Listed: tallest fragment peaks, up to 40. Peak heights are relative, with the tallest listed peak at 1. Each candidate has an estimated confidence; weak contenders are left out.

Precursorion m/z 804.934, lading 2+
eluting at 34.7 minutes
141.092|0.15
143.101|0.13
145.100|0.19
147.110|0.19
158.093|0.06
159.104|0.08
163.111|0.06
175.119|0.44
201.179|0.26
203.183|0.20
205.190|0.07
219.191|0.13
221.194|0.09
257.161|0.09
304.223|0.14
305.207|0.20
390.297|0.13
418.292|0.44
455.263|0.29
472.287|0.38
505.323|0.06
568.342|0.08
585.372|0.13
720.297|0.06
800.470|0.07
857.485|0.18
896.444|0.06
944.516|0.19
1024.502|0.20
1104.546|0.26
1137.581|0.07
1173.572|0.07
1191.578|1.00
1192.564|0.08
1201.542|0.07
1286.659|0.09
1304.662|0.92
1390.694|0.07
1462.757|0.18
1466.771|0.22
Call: (itraq8)-ISC(cam)SGSQLPTVR [secure, 99%]
Calculated mass: 1607.8608 Da; Intensity explained: 52%; Bonds covered: 9 of 11; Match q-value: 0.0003; Observed mass: 1607.853 Da; Order not shown by the fragments: P9-V11
Peak annotations: 158.09 [y1-NH3], 175.12 [y1], 257.16 [y2-NH3], 418.29 [b1], 455.26 [y4-NH3], 472.29 [y4], 505.32 [b2], 568.34 [y5-NH3], 585.37 [y5], 800.47 [y7], 857.49 [y8], 896.44 [b6], 944.52 [y9], 1024.50 [b7], 1104.55 [y10], 1137.58 [b8], 1173.57 [y11-H2O], 1191.58 [y11]

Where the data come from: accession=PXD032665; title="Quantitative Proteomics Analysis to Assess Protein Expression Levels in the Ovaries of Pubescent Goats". The sample was obtained from Capra hircus. Experimental condition: strain: Anhui white goat; material: ovary; itraq mix: prepubertal and pubertal ovaries. The digest was prepared with trypsin. MS/MS acquired on Q Exactive HF.